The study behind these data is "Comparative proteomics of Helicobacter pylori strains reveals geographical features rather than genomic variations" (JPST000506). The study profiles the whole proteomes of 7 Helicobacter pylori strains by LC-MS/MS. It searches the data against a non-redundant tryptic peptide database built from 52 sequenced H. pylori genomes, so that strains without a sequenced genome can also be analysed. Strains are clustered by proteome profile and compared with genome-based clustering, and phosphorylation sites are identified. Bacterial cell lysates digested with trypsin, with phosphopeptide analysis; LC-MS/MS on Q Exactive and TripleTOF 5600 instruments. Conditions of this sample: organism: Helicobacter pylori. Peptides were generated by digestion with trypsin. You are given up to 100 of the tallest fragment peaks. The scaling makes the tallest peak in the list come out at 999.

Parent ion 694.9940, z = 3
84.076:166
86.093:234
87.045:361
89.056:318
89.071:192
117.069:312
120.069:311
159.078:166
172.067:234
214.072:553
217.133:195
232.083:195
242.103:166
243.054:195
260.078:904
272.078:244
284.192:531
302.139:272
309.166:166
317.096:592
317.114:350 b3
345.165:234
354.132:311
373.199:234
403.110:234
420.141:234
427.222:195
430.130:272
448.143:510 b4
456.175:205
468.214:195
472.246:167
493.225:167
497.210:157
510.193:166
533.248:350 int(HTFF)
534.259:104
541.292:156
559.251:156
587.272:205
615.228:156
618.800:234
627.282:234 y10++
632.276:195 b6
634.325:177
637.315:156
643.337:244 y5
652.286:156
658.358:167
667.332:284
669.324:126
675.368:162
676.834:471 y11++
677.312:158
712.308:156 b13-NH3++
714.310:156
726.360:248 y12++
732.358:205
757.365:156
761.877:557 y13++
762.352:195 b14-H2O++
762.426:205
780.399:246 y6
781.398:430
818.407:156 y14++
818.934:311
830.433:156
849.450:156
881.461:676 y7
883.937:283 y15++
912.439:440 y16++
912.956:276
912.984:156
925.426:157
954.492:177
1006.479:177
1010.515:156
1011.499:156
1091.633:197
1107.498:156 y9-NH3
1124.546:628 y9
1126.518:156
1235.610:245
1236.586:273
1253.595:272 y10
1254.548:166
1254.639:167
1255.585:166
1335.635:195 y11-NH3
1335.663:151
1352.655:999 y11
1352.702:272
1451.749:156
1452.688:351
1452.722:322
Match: [+57.0215]-SDGMLAVVENETHTFFTK (toss-up, 60%) or SD[+57.0215]GMLAVVENETHTFFTK (long shot, 10%) or something unlisted (long shot, 30%)
The doubt is over which residue is modified.